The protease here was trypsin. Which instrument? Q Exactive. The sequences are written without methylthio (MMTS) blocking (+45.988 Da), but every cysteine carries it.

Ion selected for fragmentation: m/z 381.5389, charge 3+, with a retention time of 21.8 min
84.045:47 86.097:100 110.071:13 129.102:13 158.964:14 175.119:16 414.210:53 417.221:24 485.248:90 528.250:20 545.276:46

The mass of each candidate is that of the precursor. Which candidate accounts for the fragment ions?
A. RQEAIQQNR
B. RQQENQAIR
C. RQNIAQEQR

The answer is A. Matched b and y ion counts: 5 for A, 1 for B and 1 for C.

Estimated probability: 99%
Labelled peaks: 84.05 is imm. E-H2O, 86.10 is imm. L/I, 175.12 is y1, 414.21 is b3, 417.22 is y3, 485.25 is b4, 528.25 is y4-NH3, 545.28 is y4